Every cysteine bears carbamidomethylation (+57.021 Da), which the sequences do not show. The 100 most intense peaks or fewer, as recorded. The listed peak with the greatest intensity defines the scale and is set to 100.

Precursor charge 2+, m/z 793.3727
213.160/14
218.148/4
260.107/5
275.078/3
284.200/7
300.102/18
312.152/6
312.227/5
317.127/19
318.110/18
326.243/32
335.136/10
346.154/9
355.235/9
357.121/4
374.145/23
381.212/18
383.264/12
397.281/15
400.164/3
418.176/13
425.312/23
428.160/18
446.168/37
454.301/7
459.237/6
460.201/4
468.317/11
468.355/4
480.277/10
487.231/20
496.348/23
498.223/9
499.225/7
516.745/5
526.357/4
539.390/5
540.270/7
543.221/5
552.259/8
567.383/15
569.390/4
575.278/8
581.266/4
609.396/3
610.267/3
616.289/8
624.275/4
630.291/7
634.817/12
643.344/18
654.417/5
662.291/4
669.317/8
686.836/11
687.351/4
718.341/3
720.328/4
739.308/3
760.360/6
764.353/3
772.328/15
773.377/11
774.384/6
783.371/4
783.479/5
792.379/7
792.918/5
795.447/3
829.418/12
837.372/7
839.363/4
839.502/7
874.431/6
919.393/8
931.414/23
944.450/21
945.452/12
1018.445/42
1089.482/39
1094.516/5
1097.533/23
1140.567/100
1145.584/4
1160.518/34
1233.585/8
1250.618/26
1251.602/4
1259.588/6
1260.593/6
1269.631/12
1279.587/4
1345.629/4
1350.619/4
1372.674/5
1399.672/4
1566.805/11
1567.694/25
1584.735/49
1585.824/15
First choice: EGMQPVDWYVYAK
Estimated probability: 0.99
Elemental formula: C74H104N16O21S | Calculated monoisotopic mass: 1584.7283 Da | Mass error: +1.6 ppm | Matched intensity: 33% | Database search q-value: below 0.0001 | Source protein: Tetratricopeptide TPR_2 repeat protein (Amuc_0025, B2UL83) | Position in protein: 448-460 | Order not fixed by the main ion series: E1-G2, A12-K13
Peaks accounted for: 218.148 (y2), 381.212 (y3), 480.277 (y4), 643.344 (y5), 829.418 (y6), 944.450 (y7), 1140.567 (y9), 634.817 (y10++), 1399.672 (y11), 318.110 (b3), 446.168 (b4), 543.221 (b5), 1250.618 (y10-H2O), 1251.602 (y10-NH3), 720.328 (y12-NH3++), 300.102 (b3-H2O), 428.160 (b4-H2O), 624.275 (b6-H2O), 739.308 (b7-H2O), 418.176 (a4), 312.152 (int(PVD)), 317.127 (int(GMQ)), 760.360 (int(PVDWYV)), 945.452 (y7 isotope)
Apparently also in the isolation window: VLIVAASFDETTYR (2+), giving 213.160 (b2), 326.243 (b3), 425.312 (b4), 496.348 (b5), 567.383 (b6), 654.417 (b7), 669.317 (y5), 931.414 (y7), 1018.445 (y8), 1089.482 (y9), 1160.518 (y10), 1259.588 (y11), 1372.674 (y12)

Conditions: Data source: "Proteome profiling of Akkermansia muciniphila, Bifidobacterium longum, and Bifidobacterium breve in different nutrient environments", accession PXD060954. Material from Akkermansia muciniphila ATCC BAA-835 was analysed. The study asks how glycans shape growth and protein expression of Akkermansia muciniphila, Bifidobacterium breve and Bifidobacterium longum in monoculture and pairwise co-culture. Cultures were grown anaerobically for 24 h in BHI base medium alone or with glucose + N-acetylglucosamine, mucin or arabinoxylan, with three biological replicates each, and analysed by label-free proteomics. The sample: strain: ATCC BAA-835; treatment: monoculture; medium: BHI base medium; material: cell pellet; time: 24 h. Digestion enzyme: trypsin. The peptides were measured on timsTOF Pro.